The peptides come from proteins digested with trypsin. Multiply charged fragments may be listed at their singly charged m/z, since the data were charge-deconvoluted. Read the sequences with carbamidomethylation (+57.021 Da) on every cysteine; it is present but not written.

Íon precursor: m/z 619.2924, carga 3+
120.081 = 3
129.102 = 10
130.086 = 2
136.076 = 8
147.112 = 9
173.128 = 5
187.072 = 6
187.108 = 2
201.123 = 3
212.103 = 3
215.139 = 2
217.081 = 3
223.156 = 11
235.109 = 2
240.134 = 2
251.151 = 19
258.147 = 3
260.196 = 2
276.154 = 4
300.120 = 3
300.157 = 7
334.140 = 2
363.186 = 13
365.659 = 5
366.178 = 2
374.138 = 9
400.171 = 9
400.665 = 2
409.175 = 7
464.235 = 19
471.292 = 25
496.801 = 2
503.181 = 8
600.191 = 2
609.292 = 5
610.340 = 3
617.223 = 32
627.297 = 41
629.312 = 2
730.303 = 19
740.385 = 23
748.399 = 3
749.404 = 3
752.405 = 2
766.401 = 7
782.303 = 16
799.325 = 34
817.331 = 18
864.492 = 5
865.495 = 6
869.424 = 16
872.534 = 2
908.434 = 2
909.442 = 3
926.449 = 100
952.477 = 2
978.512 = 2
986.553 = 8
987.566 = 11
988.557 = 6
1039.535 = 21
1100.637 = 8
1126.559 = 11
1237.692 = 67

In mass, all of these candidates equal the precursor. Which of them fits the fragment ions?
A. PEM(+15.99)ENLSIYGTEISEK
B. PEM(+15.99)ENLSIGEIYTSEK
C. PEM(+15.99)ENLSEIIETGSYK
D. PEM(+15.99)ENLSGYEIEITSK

Candidate B, PEM(+15.99)ENLSIGEIYTSEK.

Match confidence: 99%
Labelled peaks:
ion	m/z
y1-H2O	129.102
y1-NH3	130.086
Imm-Y	136.076
y1	147.112
internal LS-CO	173.128
internal GE	187.072
internal LS	201.123
internal SE	217.081
y2-H2O	258.147
y2	276.154
internal IGE	300.157
y3	363.186
b3	374.138
y4	464.235
b4	503.181
b5-NH3	600.191
y5-H2O	609.292
b5	617.223
y5	627.297
b6	730.303
y6	740.385
b7-H2O	799.325
b7	817.331
y7	869.424
y8-H2O	908.434
y8	926.449
y9	1039.535
y10	1126.559